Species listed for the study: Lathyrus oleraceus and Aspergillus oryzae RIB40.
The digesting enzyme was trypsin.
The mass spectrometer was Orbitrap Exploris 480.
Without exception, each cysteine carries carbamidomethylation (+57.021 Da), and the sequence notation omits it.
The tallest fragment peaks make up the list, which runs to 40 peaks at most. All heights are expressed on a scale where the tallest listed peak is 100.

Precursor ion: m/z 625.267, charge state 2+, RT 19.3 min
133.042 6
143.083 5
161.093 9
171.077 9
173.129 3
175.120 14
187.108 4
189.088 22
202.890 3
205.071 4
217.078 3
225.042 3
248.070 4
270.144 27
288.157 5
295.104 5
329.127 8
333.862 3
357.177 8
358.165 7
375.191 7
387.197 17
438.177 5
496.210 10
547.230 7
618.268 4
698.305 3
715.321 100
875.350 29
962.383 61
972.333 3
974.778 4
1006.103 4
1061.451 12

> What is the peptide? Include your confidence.
STVSCPACPDR, secure, 99%

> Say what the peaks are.
133.04 is immonium C(cam), 161.09 is a2, 171.08 is b2-H2O, 175.12 is y1, 187.11 is internal-VS, 189.09 is b2, 248.07 is internal-SC, 270.14 is b3-H2O, 288.16 is b3, 329.13 is internal-CPA, 357.18 is b4-H2O, 358.17 is y6^2, 375.19 is b4, 387.20 is y3, 438.18 is y7^2, 547.23 is y4, 618.27 is y5, 715.32 is y6, 875.35 is y7, 962.38 is y8, 1061.45 is y9